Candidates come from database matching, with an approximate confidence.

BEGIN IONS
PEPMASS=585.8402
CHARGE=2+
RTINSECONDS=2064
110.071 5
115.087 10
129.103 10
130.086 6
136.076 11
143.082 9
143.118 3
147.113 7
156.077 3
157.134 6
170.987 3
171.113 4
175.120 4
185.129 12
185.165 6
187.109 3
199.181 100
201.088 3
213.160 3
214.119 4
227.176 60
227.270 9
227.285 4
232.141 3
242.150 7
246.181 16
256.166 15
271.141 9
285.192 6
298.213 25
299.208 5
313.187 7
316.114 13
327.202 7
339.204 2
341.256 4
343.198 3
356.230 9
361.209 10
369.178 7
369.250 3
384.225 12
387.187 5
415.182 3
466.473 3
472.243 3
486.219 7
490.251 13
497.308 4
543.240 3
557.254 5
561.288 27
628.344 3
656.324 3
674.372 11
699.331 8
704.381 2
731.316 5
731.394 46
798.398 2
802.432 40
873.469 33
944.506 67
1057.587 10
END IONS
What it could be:
1) ILAAAGIAEDVK 99%
PTMs: none
Theoretical neutral mass: 1169.6656 Da
Error: +0.2 ppm
Matched intensity: 81%
Bond coverage: 11 of 11
Precursor neutral mass: 1169.666 Da
Peptide ends: one end was not made by the enzyme
Peak labels:
int. AA-CO	115.087
y1-H2O	129.103
y1-NH3	130.086
int. AA	143.082
int. GI-CO	143.118
y1	147.113
int. LA-CO	157.134
int. GI	171.113
int. LA	185.129
a2	199.181
int. AE	201.088
int. AAA	214.119
b2	227.176
int. AGI	242.150
y2	246.181
int. LAA	256.166
int. AAAG	271.141
b3	298.213
int. AAGI	313.187
int. AED	316.114
int. LAAA	327.202
a4	341.256
y3-H2O	343.198
y3	361.209
b4	369.250
int. AEDV	415.182
y4-H2O	472.243
y4	490.251
b6	497.308
y5	561.288
y6	674.372
y7	731.394
y8	802.432
y9	873.469
y10	944.506
y11	1057.587

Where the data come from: Peptides were generated by digestion with trypsin. How were the ions fragmented? By HCD.